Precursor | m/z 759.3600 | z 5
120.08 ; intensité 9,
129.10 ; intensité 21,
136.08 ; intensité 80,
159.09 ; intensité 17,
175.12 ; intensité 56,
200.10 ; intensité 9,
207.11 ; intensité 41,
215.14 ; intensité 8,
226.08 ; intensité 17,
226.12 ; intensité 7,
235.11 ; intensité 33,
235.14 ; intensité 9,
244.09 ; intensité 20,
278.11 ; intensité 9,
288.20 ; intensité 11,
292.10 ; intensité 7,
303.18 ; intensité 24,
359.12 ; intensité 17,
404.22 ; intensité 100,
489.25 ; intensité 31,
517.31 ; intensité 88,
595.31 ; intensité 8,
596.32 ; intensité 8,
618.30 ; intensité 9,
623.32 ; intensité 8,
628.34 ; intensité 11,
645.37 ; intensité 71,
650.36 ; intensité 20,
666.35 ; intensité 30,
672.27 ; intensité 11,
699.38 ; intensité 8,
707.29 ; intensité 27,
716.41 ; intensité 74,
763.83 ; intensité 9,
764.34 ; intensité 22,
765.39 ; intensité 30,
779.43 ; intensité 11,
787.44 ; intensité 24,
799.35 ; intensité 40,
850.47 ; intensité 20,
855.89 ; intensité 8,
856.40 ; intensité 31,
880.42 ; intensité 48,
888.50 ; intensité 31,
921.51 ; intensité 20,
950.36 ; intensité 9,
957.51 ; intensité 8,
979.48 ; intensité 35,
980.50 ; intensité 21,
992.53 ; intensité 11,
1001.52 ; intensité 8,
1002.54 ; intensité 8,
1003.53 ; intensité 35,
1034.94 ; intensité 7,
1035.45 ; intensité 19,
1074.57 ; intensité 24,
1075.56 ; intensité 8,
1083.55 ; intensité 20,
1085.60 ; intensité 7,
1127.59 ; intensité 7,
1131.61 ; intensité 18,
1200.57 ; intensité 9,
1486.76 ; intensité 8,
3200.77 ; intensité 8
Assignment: (carb)-YDQSAYDGKDYIALNEDLRSWTAADTAAQITQR - 0.90
PTMs: carbamylation on the N-terminus; Intensity explained: 53%; Backbone bonds with an ion: 10 of 32; Protein's organism: Homo sapiens; Neutral mass: 3791.764 Da
Fragment ions:
175.12 y1
303.18 y2
404.22 y3
517.31 y4
645.37 y5
716.41 y6
787.44 y7
888.50 y8
1003.53 y9
1074.57 y10
628.34 y5-NH3
699.38 y6-NH3
1127.59 y11-H2O
200.10 int AQ
207.11 int AY-CO
215.14 int IT
235.11 int AY
244.09 int DQ
359.12 int NED
136.08 immonium Y
159.09 immonium W

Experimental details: The specimen is from Homo sapiens. Fragment ions were generated by HCD.